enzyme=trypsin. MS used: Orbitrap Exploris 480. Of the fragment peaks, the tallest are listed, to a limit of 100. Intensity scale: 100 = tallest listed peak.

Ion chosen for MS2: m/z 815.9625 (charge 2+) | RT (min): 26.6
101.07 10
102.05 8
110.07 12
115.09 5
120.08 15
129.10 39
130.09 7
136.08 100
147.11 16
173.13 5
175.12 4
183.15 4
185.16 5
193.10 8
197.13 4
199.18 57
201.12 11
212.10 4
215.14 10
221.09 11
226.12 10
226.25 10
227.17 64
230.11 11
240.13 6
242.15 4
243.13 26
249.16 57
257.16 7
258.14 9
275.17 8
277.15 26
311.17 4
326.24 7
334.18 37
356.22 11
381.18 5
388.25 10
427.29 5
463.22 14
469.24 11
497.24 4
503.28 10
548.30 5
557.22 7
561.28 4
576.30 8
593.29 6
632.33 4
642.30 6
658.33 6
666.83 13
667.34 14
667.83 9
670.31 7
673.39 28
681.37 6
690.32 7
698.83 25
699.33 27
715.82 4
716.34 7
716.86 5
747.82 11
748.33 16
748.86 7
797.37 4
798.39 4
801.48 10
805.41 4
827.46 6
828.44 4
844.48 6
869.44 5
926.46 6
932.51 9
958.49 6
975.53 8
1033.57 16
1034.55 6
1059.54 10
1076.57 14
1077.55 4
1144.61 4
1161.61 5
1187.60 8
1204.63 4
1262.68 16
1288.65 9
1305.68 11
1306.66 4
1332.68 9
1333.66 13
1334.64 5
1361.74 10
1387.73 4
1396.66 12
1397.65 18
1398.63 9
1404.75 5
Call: LIVTQTMK(+43.01)GLDIQK [90%]
Mods: carbamylation on K8
Molecular formula: C71H127N19O22S
Backbone bonds with an ion: 11 of 13
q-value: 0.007
Organism: Bos taurus
Measured neutral mass: 1629.910 Da
Residues the ladder does not order: G9-L10
Peak annotations:
- 227.17: b2
- 199.18: a2
- 129.10: y1-H2O
- 673.39: y6
- 147.11: y1
- 1076.57: y9
- 1305.68: y11
- 388.25: y3
- 503.28: y4
- 101.07: imm(Q)
- 1059.54: y9-NH3
- 1288.65: y11-NH3
- 258.14: y2-NH3
- 975.53: y8
- 275.17: y2
- 1187.60: y10-NH3
- 326.24: b3
- 130.09: y1-NH3
- 257.16: y2-H2O
- 827.46: y7-NH3
- 844.48: y7
- 958.49: y8-NH3
- 427.29: b4
- 1404.75: y12
- 1204.63: y10
- 1387.73: y12-NH3